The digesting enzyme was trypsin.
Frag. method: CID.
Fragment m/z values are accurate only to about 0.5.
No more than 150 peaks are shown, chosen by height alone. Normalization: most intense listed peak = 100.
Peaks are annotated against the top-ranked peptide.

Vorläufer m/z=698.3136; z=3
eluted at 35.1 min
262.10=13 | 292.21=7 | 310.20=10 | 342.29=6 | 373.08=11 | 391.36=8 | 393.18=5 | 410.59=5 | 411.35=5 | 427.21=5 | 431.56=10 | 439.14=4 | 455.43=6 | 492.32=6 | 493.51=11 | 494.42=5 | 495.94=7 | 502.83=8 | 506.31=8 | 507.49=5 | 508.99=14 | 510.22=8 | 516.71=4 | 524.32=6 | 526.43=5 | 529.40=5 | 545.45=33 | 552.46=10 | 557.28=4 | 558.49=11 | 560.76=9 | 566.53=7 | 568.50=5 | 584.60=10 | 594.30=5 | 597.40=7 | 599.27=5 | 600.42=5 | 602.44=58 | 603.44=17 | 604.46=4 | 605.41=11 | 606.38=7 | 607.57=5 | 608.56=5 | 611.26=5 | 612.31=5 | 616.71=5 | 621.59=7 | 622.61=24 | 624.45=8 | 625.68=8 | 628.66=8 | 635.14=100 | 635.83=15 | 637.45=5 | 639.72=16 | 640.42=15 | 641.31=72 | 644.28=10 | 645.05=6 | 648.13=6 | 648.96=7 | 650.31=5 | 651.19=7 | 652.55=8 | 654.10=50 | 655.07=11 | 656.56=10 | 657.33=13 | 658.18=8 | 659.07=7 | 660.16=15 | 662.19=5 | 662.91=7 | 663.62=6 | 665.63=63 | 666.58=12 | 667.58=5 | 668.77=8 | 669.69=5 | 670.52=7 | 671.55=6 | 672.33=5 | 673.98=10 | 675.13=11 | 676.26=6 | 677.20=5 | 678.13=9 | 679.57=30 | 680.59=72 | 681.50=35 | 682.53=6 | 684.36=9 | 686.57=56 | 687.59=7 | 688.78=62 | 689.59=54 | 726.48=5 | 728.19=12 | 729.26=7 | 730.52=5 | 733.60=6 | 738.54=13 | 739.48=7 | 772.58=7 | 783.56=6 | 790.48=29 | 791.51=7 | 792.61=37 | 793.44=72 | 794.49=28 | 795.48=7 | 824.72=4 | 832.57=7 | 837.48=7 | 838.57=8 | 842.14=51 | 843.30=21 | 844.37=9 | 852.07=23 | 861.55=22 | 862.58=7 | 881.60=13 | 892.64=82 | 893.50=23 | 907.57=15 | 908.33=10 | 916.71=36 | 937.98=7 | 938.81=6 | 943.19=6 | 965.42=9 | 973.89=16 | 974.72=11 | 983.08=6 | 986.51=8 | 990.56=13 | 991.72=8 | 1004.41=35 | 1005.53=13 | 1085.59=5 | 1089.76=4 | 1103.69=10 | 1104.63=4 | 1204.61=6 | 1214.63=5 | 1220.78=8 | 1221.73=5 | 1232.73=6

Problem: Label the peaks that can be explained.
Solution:
- y2 +DK, 262.10
- y3 +E, 391.36
- y4 +D, 506.31
- y5 +V, 605.41
- y7 +GK, 790.48
- y8 +A, 861.55
- y8++, 431.56
- y9 +E, 990.56
- y10++ +V, 545.45
- y11 +D, 1204.61
- y12++ +Y, 684.36
- y13++ +S, 728.19
- y14++ +E, 792.61
- y15++ +V, 842.14
- y16++ +T, 892.64
- y17+++ +H, 641.31
- y18+++ +G, 660.16
- b3 +DGH, 310.20
- b4 +T, 411.35
- b7 +VES, 726.48
- b9 +YD, 1004.41
- b9++, 502.83
- b10 +V, 1103.69
- b10++, 552.46
- b12++ +EA, 652.55
- b13++ +G, 680.59
- b16++ +KVD, 852.07
- b17++ +E, 916.71
- b18++ +D, 973.89
- b17-H2O++, 907.57
- y7 isotope, 791.51
- y8 isotope, 862.58
- y9 isotope, 991.72
- b9 isotope, 1005.53
- b10 isotope, 1104.63

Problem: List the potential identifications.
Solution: DGHTVESYDVEAGKVDEDK
How sure: 99%

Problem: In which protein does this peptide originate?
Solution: Putative multiple sugar transport system ATP-binding protein (SAMN02745229_01099, A0A1M5WP58, Butyrivibrio fibrisolvens), residues 220 to 238.

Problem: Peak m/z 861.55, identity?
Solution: At m/z 861.55: y8, corresponding to the last 8 residues (AGKVDEDK), charge 1+.

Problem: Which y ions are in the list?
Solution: y2, y3, y4, y5, y7, y8, y9, y10, y11, y12, y13, y14, y15, y16, y17 and y18.